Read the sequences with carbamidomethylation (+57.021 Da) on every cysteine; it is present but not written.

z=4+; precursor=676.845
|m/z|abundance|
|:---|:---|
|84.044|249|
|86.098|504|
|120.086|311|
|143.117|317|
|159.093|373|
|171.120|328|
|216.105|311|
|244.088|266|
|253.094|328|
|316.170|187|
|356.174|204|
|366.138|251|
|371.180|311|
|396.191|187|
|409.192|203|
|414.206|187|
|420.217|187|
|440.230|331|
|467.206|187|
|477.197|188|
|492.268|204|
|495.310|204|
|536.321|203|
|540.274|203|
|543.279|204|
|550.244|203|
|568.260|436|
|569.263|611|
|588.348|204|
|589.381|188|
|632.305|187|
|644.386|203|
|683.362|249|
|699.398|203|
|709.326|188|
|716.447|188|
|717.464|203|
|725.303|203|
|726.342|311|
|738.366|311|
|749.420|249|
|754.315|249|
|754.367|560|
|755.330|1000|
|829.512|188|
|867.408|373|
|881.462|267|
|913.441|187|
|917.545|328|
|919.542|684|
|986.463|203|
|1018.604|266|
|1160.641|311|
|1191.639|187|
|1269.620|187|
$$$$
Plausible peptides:
1. AVENPTATEIQDVCSAVGLNVFLEK (highly likely, 90%)
Elemental formula: C117H190N30O41S
Theoretical neutral mass: 2703.3425 Da
Bonds covered: 5 of 24
Residues whose order the peaks leave open: A1-N4, P5-E9, I10-D12, V13-A16, G18-K25
Fragment ions:
919.542 → y(8)
1018.604 → y(9)
414.206 → b(4)
913.441 → b(9)
1269.620 → b(12)
536.321 → y(10)-18^2+
396.191 → b(4)-18
86.098 → imm(L/I)

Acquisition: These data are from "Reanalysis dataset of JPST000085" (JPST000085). Sample organism: Homo sapiens. iPSC (585A1) protein digest analysed without prefractionation on a 2-m monolithic silica C18 capillary column, TripleTOF 5600; searched with ProteinPilot, X!Tandem and Comet against UniProt/Swiss-Prot human, 1% FDR. Conditions of this sample: strain: 585A1 induced pluripotent stem cell line; material: cells. Cleaved with trypsin. Mass spectrometer used: TripleTOF 5600.